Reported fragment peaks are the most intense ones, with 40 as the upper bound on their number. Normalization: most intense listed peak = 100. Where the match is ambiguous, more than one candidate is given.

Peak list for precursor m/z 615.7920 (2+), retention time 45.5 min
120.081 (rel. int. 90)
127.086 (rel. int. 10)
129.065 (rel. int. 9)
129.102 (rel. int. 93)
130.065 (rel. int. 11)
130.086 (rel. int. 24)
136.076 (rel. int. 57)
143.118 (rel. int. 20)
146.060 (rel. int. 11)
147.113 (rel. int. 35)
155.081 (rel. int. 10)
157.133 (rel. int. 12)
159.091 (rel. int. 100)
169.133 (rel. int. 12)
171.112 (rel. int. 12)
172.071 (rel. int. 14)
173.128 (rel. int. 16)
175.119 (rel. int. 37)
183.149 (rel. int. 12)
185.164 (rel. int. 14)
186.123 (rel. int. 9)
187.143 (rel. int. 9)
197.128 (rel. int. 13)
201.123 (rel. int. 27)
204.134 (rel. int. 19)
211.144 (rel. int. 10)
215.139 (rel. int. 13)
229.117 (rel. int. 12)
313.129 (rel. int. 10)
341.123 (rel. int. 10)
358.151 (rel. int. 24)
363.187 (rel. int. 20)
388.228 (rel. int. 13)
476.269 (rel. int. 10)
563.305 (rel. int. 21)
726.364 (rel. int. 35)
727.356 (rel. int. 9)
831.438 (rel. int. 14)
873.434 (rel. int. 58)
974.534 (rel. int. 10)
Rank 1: NGWFYSLSEK
Match probability: 99%
Mods: none; Formula: C58H79N13O17; Calculated monoisotopic mass: 1229.5717 Da; Matched intensity: 67%; Bonds covered: 7 of 9; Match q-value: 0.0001
Peak assignments:
mz,ion
120.081,immonium F
129.102,y1-H2O
130.086,y1-NH3
136.076,immonium Y
147.113,y1
159.091,immonium W
172.071,b2
173.128,int SL-CO
201.123,int SL
341.123,b3-NH3
358.151,b3
363.187,y3
476.269,y4
563.305,y5
726.364,y6
873.434,y7

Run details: The sample material stems from Arabidopsis thaliana. Digest: trypsin. Recorded with HCD fragmentation (instrument: Orbitrap Exploris 480).